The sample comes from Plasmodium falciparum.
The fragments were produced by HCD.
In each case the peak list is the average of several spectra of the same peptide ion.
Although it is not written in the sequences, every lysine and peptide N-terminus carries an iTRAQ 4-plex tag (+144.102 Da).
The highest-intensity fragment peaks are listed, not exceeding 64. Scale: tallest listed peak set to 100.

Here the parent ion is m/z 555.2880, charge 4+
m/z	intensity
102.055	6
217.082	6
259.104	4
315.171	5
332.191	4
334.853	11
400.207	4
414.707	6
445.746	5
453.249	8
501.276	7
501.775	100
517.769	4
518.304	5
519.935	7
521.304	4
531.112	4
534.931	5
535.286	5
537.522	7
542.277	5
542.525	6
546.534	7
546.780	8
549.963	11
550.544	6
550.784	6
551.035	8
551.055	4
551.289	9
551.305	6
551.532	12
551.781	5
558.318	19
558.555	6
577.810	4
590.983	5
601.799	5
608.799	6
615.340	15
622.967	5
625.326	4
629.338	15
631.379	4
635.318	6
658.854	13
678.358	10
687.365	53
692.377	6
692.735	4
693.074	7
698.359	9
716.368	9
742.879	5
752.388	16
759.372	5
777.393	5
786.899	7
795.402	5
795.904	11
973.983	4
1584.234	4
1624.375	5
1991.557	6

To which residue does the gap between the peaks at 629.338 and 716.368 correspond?
With a residue mass of 87.032, serine (S) matches the gap of 87.030.

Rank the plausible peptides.
INEQSEGSNLPSEQNKR [99%]

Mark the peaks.
mz,ion
453.249,y6(2+)
501.775,y7(2+)
334.853,y7(3+)
558.318,y8(2+)
615.340,y9(2+)
658.854,y10(2+)
687.365,y11(2+)
795.402,y13(2+)
501.276,b3
629.338,b4
716.368,b5
678.358,y11-H2O(2+)
742.879,y12-H2O(2+)
698.359,b5-H2O
550.784,precursor-H2O(4+)
551.035,precursor-NH3(4+)
217.082,int SE
259.104,int GSN
315.171,int SNL
102.055,immonium E
551.289,precursor-NH3(4+) iso1
551.532,precursor-NH3(4+) iso2
551.781,precursor-NH3(4+) iso3

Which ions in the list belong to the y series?
y6, y7, y8, y9, y10, y11 and y13.

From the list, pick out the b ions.
b3, b4 and b5.

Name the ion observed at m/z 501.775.
m/z 501.775: y7(2+), the last 7 residues (PSEQNKR), charge 2+.